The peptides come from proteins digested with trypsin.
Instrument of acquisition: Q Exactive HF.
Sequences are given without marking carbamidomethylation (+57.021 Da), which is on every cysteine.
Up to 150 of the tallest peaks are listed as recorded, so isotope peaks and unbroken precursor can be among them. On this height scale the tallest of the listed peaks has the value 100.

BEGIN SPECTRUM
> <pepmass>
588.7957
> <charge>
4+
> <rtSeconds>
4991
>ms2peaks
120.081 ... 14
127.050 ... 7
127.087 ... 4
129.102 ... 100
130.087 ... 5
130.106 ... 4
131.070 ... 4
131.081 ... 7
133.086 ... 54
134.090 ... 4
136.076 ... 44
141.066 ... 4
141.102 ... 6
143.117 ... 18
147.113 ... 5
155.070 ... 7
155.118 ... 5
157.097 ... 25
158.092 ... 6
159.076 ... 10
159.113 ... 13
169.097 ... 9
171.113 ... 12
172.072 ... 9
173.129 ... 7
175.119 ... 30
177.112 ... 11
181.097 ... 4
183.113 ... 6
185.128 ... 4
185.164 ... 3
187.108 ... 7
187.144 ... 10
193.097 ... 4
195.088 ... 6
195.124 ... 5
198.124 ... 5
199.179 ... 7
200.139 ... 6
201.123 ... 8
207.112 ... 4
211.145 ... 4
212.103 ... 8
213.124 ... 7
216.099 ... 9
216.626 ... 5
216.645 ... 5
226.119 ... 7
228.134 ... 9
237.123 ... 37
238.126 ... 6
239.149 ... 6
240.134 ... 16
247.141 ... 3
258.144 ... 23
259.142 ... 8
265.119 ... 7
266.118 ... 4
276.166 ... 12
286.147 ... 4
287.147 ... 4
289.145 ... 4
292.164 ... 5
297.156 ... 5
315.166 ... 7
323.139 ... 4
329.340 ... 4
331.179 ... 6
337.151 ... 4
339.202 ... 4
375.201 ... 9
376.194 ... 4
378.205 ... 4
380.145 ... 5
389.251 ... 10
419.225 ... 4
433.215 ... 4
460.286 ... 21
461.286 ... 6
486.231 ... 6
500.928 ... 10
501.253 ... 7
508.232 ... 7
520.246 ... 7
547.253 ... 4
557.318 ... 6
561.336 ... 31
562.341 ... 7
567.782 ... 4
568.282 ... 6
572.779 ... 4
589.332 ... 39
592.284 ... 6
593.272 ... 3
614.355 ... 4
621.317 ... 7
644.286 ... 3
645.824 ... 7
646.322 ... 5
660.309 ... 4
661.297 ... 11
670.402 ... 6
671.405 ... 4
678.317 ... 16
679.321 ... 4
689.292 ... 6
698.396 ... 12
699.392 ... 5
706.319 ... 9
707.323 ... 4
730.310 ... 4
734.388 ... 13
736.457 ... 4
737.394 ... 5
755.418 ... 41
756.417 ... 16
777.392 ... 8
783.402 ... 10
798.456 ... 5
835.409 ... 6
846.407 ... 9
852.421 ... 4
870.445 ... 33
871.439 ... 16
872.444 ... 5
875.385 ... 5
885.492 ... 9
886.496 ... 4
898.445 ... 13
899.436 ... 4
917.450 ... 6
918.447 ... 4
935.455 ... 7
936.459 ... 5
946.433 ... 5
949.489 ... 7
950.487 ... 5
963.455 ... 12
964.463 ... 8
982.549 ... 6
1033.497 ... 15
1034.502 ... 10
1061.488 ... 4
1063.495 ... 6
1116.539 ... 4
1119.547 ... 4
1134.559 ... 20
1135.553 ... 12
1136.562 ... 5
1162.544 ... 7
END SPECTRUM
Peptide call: KYSQGNVS(+27.99)AVGVTYDGHTALTR
Probability: 0.30
Next best: none in contention
Ions assigned: 175.119 is y1; 276.166 is y2; 389.251 is y3; 460.286 is y4; 561.336 is y5; 698.396 is y6; 755.418 is y7; 378.205 is y7 2+; 870.445 is y8; 1033.497 is y9; 1134.559 is y10; 567.782 is y10 2+; 645.824 is y12 2+; 292.164 is b2; 678.317 is b6; 777.392 is b7; 963.455 is b9; 1119.547 is b11; 158.092 is y1-NH3; 259.142 is y2-NH3; 737.394 is y7-H2O; 852.421 is y8-H2O; 1116.539 is y10-H2O; 181.097 is b3-H2O 2+; 547.253 is b5-NH3; 660.309 is b6-H2O; 661.297 is b6-NH3; 875.385 is b8-NH3; 946.433 is b9-NH3; 935.455 is a9; 228.134 is int. AVG; 240.134 is int. GVT-H2O; 258.144 is int. GVT; 380.145 is int. TYD; 136.076 is immonium Y; 461.286 is y4 13C; 562.341 is y5 13C; 568.282 is y10 2+ 13C; 646.322 is y12 2+ 13C; 679.321 is b6 13C; 756.417 is y7 13C; 936.459 is a9 13C; 964.463 is b9 13C; 1034.502 is y9 13C; 1135.553 is y10 13C; 1136.562 is y10 13C2